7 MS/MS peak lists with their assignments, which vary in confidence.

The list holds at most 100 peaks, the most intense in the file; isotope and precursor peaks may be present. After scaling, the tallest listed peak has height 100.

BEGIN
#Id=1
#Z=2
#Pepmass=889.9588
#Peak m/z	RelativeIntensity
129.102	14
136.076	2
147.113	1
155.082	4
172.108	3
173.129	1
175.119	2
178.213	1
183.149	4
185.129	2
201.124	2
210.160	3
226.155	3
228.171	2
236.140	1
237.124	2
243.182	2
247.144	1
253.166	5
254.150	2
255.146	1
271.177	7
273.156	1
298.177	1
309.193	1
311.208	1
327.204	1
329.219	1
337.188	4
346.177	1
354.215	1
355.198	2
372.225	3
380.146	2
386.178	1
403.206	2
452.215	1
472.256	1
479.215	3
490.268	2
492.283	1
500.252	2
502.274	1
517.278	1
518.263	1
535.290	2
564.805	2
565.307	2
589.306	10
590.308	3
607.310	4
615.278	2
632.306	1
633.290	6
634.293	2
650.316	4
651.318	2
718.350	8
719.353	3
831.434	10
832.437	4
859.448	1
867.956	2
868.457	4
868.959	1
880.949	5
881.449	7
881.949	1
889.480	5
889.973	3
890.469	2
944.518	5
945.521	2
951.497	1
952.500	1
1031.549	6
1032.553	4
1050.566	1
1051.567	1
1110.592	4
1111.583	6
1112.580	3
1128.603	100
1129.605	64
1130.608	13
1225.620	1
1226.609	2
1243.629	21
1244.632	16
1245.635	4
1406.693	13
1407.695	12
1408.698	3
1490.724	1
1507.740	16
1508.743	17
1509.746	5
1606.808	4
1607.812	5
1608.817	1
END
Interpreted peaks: no ion series assigned
Ranked matches: unassigned
Measured neutral mass: 1777.903 Da

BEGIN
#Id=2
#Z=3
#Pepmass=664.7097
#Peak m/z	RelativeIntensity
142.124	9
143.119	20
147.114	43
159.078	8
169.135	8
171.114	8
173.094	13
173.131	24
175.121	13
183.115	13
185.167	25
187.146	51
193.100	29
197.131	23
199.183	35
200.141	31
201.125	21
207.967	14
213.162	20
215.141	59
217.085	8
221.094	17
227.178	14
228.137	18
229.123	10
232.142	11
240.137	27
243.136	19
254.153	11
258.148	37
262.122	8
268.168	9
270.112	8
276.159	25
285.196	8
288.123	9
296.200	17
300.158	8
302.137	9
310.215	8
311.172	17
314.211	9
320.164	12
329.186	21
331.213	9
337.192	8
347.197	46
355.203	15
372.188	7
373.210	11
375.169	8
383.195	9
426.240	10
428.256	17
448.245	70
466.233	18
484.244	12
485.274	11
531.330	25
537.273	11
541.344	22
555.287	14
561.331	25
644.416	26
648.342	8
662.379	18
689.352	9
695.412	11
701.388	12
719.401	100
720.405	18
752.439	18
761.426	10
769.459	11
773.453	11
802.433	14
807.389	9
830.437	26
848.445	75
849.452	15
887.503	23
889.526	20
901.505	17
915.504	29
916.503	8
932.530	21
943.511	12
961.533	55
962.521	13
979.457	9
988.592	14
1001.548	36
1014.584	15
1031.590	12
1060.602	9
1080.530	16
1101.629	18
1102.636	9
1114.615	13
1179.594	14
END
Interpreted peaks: 147.114 (y1+); 276.159 (y2+); 347.197 (y3+); 448.245 (y4+); 561.331 (y5+); 662.379 (y6+); 719.401 (y7+); 848.445 (y8+); 961.533 (y9+); 1060.602 (y10+); 200.141 (b2+); 329.186 (b3+); 428.256 (b4+); 541.344 (b5+); 258.148 (y2-H2O+); 701.388 (y7-H2O+); 830.437 (y8-H2O+); 887.503 (y16-H2O++); 183.115 (b2-NH3+); 311.172 (b3-H2O+); 270.112 (int EGT-H2O); 288.123 (int EGT); 300.158 (int LEG); 302.137 (int TAE); 320.164 (int GYV); 373.210 (int GTLT); 143.119 (imm K(ac)); 720.405 (y7+ M+1); 849.452 (y8+ M+1); 962.521 (y9+ M+1)
Ranked matches: {"AKEVLK[Acetyl]GYVLEGTLTAEK with an M+1 precursor": "95%", "[Acetyl]-AKEVLKGYVLEGTLTAEK with an M+1 precursor": "5%"}
Chemical formula: C90H151N21O29; Monoisotopic mass: 1990.0987 Da; Measured neutral mass: 1991.107 Da (M+1 peak)

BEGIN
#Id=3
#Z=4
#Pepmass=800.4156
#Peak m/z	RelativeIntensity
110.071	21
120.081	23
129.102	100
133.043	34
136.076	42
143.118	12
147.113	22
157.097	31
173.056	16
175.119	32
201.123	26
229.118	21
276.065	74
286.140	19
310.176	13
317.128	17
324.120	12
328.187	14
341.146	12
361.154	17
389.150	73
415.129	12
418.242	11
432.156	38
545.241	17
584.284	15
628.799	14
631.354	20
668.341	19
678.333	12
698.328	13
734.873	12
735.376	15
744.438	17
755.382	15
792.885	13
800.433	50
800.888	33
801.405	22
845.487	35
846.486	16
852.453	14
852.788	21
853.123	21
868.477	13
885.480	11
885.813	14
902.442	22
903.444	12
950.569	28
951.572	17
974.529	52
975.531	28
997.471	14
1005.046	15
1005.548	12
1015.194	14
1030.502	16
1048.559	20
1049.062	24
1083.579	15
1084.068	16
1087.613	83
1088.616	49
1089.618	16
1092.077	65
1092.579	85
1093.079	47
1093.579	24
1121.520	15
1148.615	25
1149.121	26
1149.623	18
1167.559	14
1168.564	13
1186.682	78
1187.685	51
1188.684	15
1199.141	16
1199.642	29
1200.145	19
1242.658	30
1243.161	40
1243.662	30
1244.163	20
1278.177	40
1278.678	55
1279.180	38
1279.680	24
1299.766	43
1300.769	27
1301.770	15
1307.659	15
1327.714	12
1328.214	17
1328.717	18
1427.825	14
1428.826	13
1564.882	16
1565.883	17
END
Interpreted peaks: 175.119 (y1+); 418.242 (y3+); 631.354 (y5+); 744.438 (y6+); 845.487 (y7+); 974.529 (y8+); 1087.613 (y9+); 1186.682 (y10+); 1299.766 (y11+); 1427.825 (y12+); 1564.882 (y13+); 1005.046 (y17++); 1048.559 (y18++); 1092.077 (y19++); 1148.615 (y20++); 1199.141 (y21++); 1242.658 (y22++); 1278.177 (y23++); 852.453 (y23+++); 1327.714 (y24++); 885.480 (y24+++); 328.187 (int DIV); 389.150 (int C[Carbamidomethyl]DI); 110.071 (imm H); 133.043 (imm C(cam)); 846.486 (y7+ M+1); 852.788 (y23+++ M+1); 853.123 (y23+++ M+2); 885.813 (y24+++ M+1); 975.531 (y8+ M+1); 1005.548 (y17++ M+1); 1049.062 (y18++ M+1); 1088.616 (y9+ M+1); 1089.618 (y9+ M+2); 1092.579 (y19++ M+1); 1093.079 (y19++ M+2); 1093.579 (y19++ M+3); 1149.121 (y20++ M+1); 1149.623 (y20++ M+2); 1187.685 (y10+ M+1); 1188.684 (y10+ M+2); 1199.642 (y21++ M+1); 1200.145 (y21++ M+2); 1243.161 (y22++ M+1); 1243.662 (y22++ M+2); 1244.163 (y22++ M+3); 1278.678 (y23++ M+1); 1279.180 (y23++ M+2); 1279.680 (y23++ M+3); 1300.769 (y11+ M+1); 1301.770 (y11+ M+2); 1328.214 (y24++ M+1); 1328.717 (y24++ M+2); 1428.826 (y12+ M+1); 1565.883 (y13+ M+1)
Ranked matches: {"[Acetyl]-LC[Carbamidomethyl]DIVASTISSSKNDHQIVLETLNVKDR with an M+1 precursor": "99%"}
Chemical formula: C135H229N39O48S; Monoisotopic mass: 3196.6398 Da; Measured neutral mass: 3197.633 Da (M+1 peak)

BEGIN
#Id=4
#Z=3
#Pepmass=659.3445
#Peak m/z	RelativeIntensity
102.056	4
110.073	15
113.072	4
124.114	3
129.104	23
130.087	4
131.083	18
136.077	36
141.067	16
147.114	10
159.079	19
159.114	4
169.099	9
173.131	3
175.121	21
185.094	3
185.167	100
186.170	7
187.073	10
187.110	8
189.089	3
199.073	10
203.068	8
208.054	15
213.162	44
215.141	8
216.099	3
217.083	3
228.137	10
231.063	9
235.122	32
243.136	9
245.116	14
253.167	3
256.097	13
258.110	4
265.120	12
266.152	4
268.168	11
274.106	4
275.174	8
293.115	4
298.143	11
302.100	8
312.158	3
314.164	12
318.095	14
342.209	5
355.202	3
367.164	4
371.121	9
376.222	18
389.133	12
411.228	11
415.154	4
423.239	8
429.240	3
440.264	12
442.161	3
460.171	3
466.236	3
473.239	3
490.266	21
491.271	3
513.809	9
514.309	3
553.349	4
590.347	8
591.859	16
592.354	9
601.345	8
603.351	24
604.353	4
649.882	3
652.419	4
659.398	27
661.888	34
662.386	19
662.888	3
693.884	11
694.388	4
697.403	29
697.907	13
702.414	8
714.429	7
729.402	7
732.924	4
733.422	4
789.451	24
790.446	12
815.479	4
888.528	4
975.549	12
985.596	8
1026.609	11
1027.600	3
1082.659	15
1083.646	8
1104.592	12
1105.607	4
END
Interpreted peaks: no ion series assigned
Ranked matches: no peptide assigned
Measured neutral mass: 1975.012 Da

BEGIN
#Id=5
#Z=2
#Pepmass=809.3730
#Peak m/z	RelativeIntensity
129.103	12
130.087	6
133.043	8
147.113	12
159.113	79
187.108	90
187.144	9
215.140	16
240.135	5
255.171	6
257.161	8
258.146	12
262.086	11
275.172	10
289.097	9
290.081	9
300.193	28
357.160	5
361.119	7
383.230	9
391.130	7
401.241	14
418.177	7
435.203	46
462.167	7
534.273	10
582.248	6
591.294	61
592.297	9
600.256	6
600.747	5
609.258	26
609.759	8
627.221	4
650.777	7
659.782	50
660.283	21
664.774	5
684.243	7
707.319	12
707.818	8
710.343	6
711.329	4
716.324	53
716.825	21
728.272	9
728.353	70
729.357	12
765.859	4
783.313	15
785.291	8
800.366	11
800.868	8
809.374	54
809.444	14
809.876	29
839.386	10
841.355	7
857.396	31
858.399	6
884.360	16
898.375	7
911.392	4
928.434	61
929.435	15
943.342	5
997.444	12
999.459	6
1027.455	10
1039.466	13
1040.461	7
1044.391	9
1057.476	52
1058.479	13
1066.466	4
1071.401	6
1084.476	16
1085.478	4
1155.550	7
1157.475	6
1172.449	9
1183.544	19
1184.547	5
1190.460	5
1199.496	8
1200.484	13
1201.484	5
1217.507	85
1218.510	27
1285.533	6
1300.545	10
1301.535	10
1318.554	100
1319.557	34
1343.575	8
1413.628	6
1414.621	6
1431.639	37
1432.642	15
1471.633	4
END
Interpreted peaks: 147.113 (y1+); 275.172 (y2+); 435.203 (y3+); 534.273 (y4+); 591.294 (y5+); 728.353 (y6+); 857.396 (y7+); 928.434 (y8+); 1057.476 (y9+); 1217.507 (y10+); 609.258 (y10++); 1318.554 (y11+); 659.782 (y11++); 1431.639 (y12+); 716.324 (y12++); 765.859 (y13++); 187.108 (b2+); 300.193 (b3+); 401.241 (b4+); 1027.455 (b9+); 1084.476 (b10+); 1183.544 (b11+); 1343.575 (b12+); 1471.633 (b13+); 129.103 (y1-H2O+); 130.087 (y1-NH3+); 257.161 (y2-H2O+); 258.146 (y2-NH3+); 418.177 (y3-NH3+); 711.329 (y6-NH3+); 839.386 (y7-H2O+); 1039.466 (y9-H2O+); 1199.496 (y10-H2O+); 1200.484 (y10-NH3+); 600.256 (y10-H2O++); 600.747 (y10-NH3++); 1300.545 (y11-H2O+); 650.777 (y11-H2O++); 1413.628 (y12-H2O+); 707.319 (y12-H2O++); 383.230 (b4-H2O+); 1066.466 (b10-H2O+); 159.113 (a2+); 999.459 (a9+); 1155.550 (a11+); 800.366 (precursor-H2O++); 809.374 (precursor++); 187.144 (int LT-CO); 215.140 (int LT); 262.086 (int TC[Carbamidomethyl]); 289.097 (int C[Carbamidomethyl]Q); 290.081 (int C[Carbamidomethyl]E); 361.119 (int C[Carbamidomethyl]EA); 391.130 (int TC[Carbamidomethyl]E); 462.167 (int TC[Carbamidomethyl]EA); 133.043 (imm C(cam)); 592.297 (y5+ M+1); 609.759 (y10++ M+1); 660.283 (y11++ M+1); 707.818 (y12-H2O++ M+1); 716.825 (y12++ M+1); 729.357 (y6+ M+1); 800.868 (precursor-H2O++ M+1); 809.876 (precursor++ M+1); 858.399 (y7+ M+1); 929.435 (y8+ M+1); 1040.461 (y9-H2O+ M+1); 1058.479 (y9+ M+1); 1085.478 (b10+ M+1); 1184.547 (b11+ M+1); 1201.484 (y10-NH3+ M+1); 1218.510 (y10+ M+1); 1301.535 (y11-H2O+ M+1); 1319.557 (y11+ M+1); 1414.621 (y12-H2O+ M+1); 1432.642 (y12+ M+1)
Ranked matches: {"SVLTC[Carbamidomethyl]EAEHGVC[Carbamidomethyl]QK": "99%"}
Chemical formula: C65H108N20O24S2; Monoisotopic mass: 1616.7287 Da; Measured neutral mass: 1616.731 Da

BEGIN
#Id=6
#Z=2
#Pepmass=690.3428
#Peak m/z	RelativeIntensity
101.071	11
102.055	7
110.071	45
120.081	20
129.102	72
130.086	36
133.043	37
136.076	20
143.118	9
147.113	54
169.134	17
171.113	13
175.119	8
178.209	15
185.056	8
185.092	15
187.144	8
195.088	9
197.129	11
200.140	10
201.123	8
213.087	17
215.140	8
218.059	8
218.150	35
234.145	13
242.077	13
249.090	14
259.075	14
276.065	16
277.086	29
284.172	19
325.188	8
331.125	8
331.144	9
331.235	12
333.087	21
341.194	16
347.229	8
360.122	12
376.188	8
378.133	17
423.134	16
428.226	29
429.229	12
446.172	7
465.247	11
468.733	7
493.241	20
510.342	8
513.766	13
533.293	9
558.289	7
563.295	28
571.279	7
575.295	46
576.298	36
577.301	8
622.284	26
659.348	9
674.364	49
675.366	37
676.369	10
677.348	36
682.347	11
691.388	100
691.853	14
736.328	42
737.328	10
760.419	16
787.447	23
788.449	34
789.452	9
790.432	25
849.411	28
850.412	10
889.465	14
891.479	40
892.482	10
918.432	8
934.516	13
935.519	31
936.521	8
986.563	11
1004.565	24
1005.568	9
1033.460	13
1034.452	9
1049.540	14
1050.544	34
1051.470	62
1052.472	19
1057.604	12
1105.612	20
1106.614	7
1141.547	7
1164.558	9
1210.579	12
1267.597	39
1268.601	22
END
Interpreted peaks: 147.113 (y1+); 284.172 (y2+); 341.194 (y3+); 428.226 (y4+); 575.295 (y5+); 674.364 (y6+); 787.447 (y7+); 934.516 (y8+); 1049.540 (y9+); 171.113 (b2+); 331.144 (b3+); 446.172 (b4+); 129.102 (y1-H2O+); 130.086 (y1-NH3+); 143.118 (a2+); 333.087 (int GC[Carbamidomethyl]D); 376.188 (int DFL); 423.134 (int C[Carbamidomethyl]DF); 110.071 (imm H); 120.081 (imm F); 133.043 (imm C(cam)); 429.229 (y4+ M+1); 576.298 (y5+ M+1); 577.301 (y5+ M+2); 675.366 (y6+ M+1); 676.369 (y6+ M+2)
Ranked matches: {"IGC[Carbamidomethyl]DFLVFSGHK": "99%"}
Chemical formula: C63H94N16O17S; Monoisotopic mass: 1378.6704 Da; Measured neutral mass: 1378.671 Da

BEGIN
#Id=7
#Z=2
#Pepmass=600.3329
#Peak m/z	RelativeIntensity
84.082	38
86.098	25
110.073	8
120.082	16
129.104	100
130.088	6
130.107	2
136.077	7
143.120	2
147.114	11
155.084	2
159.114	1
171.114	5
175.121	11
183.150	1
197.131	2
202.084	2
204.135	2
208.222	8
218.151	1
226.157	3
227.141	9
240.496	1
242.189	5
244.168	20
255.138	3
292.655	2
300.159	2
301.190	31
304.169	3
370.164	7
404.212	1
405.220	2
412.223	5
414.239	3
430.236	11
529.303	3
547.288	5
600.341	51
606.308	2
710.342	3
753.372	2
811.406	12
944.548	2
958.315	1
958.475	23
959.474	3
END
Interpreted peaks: no ion series assigned
Ranked matches: unassigned
Measured neutral mass: 1198.651 Da

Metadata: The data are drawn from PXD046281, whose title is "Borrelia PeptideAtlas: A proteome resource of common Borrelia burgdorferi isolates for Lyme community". This sample is of Borreliella burgdorferi origin. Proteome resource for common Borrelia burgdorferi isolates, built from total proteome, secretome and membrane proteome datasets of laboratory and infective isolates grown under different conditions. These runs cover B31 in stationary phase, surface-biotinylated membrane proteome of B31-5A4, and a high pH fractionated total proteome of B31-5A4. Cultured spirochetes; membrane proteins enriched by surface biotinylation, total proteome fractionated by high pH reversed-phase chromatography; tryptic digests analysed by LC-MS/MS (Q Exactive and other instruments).